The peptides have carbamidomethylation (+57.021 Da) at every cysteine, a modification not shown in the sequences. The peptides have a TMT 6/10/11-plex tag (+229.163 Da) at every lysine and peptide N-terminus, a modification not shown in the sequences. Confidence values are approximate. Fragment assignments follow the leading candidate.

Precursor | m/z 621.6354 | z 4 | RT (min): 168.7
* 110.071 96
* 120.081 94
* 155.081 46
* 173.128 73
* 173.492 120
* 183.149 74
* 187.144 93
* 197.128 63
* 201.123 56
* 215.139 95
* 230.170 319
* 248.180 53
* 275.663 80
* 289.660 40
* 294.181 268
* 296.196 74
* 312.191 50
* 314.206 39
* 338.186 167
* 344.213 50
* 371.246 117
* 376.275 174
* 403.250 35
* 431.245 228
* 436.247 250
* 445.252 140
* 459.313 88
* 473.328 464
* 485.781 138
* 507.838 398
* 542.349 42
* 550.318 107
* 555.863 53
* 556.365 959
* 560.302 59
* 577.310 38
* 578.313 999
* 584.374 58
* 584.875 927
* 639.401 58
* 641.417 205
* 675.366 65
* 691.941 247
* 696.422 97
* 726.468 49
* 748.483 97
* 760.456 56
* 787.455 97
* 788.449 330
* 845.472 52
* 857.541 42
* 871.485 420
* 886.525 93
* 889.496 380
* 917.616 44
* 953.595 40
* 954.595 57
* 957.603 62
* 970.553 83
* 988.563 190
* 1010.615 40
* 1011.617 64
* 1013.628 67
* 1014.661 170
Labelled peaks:
y1 +K	376.28
y2 +P	473.33
y4 +SK	917.62
y4²⁺	459.31
y5 +P	1014.66
y5²⁺	507.84
y6²⁺ +P	556.37
y6³⁺	371.25
y7²⁺ +G	584.88
y8²⁺ +L	641.42
y9²⁺ +T	691.94
y10²⁺ +I	748.48
b1 +N	344.21
b2 +S	431.25
b3 +F	578.31
b4 +P	675.37
b5 +I	788.45
b6 +T	889.50
b7 +V	988.56
b3-H2O	560.30
b6-H2O	871.49
b7-H2O	970.55
a2	403.25
a3	550.32
a5	760.46
int GP	155.08
int TV-CO	173.13
int IT-CO	187.14
int IT-H2O	197.13
int TV	201.12
int IT	215.14
int PIT-H2O	294.18
int ITV-H2O	296.20
int PIT	312.19
int ITV	314.21
int PSK	542.35
int PPSK	639.40
Imm-F	120.08
intact tag	230.17
Peptide call: NSFPITVITLGPPSKPK
ID confidence: confident, 99%
Elemental formula: C108[13C]12H198N23[15N]3O29
Monoisotopic mass: 2482.5132 Da
Backbone bonds with an ion: 15 of 16

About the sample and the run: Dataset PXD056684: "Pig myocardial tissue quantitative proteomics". Organism of origin: Sus scrofa domesticus. The study asks how low cumulative doses of doxorubicin affect the myocardium of pigs with pre-existing left ventricular pressure overload from aortic banding. Sixteen pigs were split into control, doxorubicin, banding and banding plus doxorubicin groups, and the heart tissue was analysed by TMT10plex quantitative proteomics, with groups mixed within each multiplex run. Experimental condition: strain: Large White; material: myocardial tissue. Enzyme used for proteolysis: trypsin. Fragment spectra were generated by HCD and measured on Orbitrap Fusion.